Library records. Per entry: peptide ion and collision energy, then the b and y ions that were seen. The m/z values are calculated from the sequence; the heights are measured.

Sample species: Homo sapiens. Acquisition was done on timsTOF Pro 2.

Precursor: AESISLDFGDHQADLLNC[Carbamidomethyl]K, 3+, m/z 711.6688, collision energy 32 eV
421.186	18	y3
534.270	19	y4
601.319	19	b6
607.285	63	y10²⁺
635.796	38	y11²⁺
647.354	22	y5
709.330	38	y12²⁺
766.844	31	y13²⁺
823.386	35	y14²⁺
866.902	100	y15²⁺
923.444	27	y16²⁺
961.477	31	y8
966.960	6	y17²⁺
1098.536	22	y9
1213.563	13	y10
1270.584	31	y11
1417.653	14	y12

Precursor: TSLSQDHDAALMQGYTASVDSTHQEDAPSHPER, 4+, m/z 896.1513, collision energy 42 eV
397.201	100	y7²⁺
702.319	66	y12²⁺
722.358	52	y6
728.330	59	b14²⁺
793.395	41	y7
895.904	89	b17²⁺
896.398	78	y16²⁺
931.917	43	y17²⁺
982.441	82	y18²⁺
1026.449	64	b10
1037.465	13	y9
1063.972	96	y19²⁺
1092.483	72	y20²⁺
1139.533	68	b11
1140.508	46	b22²⁺
1270.573	29	b12

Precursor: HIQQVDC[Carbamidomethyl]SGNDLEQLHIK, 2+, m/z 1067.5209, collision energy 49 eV
379.209	100	b3
397.256	81	y3
507.267	98	b4
606.336	40	b5
638.398	52	y5
721.363	50	b6
767.441	25	y6
881.393	50	b7
968.425	44	b8
1139.490	44	b10
1496.643	10	b13
1528.706	6	y13
1624.702	12	b14

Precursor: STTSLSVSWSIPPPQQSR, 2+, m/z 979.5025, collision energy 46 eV
518.268	100	y4
577.283	84	b6
712.374	50	y6
809.426	84	y7
1009.543	31	y9
1246.631	27	b12
1282.654	72	y11

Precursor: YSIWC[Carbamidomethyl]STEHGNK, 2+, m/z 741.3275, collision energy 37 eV
251.103	13	b2
261.156	15	y2
318.177	14	y3
364.187	23	b3
455.236	63	y4
550.266	41	b4
584.279	18	y5
685.326	17	y6
710.297	10	b5
772.358	81	y7
797.329	7	b6
898.376	16	b7
932.389	100	y8
1027.419	28	b8
1118.468	27	y9
1164.478	12	b9
1231.552	19	y10
1318.584	11	y11

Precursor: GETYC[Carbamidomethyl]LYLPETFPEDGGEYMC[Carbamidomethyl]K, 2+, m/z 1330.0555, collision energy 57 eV
451.182	100	b4
611.213	78	b5
730.290	44	y5
844.333	64	y7
887.360	36	b7
959.360	40	y8
1000.444	39	b8
1185.455	94	y10
1226.540	56	b10
1327.588	56	b11
1332.524	54	y11
1659.667	43	y14

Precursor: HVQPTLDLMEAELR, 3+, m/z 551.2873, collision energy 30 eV
365.193	17	b3
417.246	38	y3
488.283	78	y4
617.325	85	y5
618.308	55	b11²⁺
676.378	48	b6
791.405	61	b7
861.450	100	y7
904.489	41	b8
976.477	55	y8
1089.561	48	y9

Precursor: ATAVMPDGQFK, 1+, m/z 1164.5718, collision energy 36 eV
343.198	100	b4
479.261	74	y4
691.341	92	y6
822.381	56	y7
871.398	40	b9
1018.466	62	b10
1093.535	73	y10

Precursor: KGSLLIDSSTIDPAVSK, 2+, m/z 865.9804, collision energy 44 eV
386.240	69	b4
404.250	44	y4
499.324	29	b5
501.303	100	y5
612.408	49	b6
616.330	62	y6
727.435	65	b7
729.414	39	y7
814.467	51	b8
830.462	35	y8
901.499	83	b9
917.494	61	y9
1002.547	48	b10
1004.526	52	y10
1115.631	29	b11
1119.553	31	y11
1230.658	31	b12
1232.637	29	y12
1398.747	46	b14
1497.816	29	b15

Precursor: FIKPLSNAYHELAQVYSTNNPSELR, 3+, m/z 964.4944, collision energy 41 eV
389.255	51	b3
590.783	98	y10²⁺
601.330	68	y5
640.318	51	y11²⁺
650.838	75	b11²⁺
686.424	75	b6
704.347	81	y12²⁺
707.380	64	b12²⁺
715.373	40	y6
742.898	55	b13²⁺
796.407	65	y14²⁺
806.928	53	b14²⁺
829.416	15	y7
856.462	93	b15²⁺
871.504	33	b8
930.464	12	y8
937.994	100	b16²⁺
981.510	38	b17²⁺
1017.496	71	y9
1089.055	97	b19²⁺
1171.626	39	b10
1180.559	84	y10
1252.114	80	y22²⁺
1316.162	44	y23²⁺
1407.686	25	y12

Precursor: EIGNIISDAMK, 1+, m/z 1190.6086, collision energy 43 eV
349.190	64	y3
414.198	42	b4
464.217	100	y4
551.249	81	y5
664.333	72	y6
842.425	77	b8
1044.503	94	b10

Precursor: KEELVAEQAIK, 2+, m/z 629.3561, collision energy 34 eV
258.145	19	b2
260.197	31	y2
331.234	22	y3
387.187	41	b3
459.293	54	y4
500.271	51	b4
588.335	54	y5
599.340	86	b5
659.372	74	y6
670.377	44	b6
758.441	100	y7
799.420	16	b7
871.525	54	y8
927.478	48	b8
998.515	62	b9
1000.567	72	y9
1111.599	42	b10
1129.610	74	y10